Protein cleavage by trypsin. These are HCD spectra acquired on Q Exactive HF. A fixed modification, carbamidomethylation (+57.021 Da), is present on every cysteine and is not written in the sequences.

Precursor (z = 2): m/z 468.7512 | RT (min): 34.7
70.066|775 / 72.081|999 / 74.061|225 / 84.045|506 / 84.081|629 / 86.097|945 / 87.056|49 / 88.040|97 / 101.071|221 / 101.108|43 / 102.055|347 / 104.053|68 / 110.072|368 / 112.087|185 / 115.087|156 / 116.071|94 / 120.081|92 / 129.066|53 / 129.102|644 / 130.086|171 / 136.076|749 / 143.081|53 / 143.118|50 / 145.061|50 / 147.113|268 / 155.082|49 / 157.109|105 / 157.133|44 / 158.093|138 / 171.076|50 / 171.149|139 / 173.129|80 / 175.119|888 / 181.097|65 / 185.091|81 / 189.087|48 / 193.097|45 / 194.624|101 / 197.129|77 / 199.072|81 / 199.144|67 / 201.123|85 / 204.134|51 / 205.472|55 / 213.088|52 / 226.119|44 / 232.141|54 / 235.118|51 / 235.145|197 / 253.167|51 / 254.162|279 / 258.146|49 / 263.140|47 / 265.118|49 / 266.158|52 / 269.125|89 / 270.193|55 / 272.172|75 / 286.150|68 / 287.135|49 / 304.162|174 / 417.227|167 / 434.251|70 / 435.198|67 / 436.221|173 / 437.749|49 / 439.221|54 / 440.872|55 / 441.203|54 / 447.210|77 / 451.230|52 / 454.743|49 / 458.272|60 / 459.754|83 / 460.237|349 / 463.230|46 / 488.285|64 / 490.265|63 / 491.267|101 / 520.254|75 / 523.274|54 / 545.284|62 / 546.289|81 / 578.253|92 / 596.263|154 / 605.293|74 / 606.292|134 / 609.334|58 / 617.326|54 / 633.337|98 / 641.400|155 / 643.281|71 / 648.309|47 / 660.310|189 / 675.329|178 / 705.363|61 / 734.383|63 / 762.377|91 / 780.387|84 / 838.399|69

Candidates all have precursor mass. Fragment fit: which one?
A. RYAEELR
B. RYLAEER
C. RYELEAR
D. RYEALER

D, peptide RYEALER.

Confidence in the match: 99%
Fragment assignments:
m/z 84.045: imm. E-H2O
m/z 86.097: imm. L/I
m/z 102.055: imm. E
m/z 112.087: imm. R-NH3
m/z 136.076: imm. Y
m/z 157.109: y1-H2O
m/z 158.093: y1-NH3
m/z 175.119: y1
m/z 286.150: y2-H2O
m/z 287.135: y2-NH3
m/z 304.162: y2
m/z 460.237: parent-NH3++
m/z 488.285: y4
m/z 520.254: b4
m/z 617.326: y5
m/z 633.337: b5
m/z 734.383: a6
m/z 762.377: b6
m/z 780.387: y6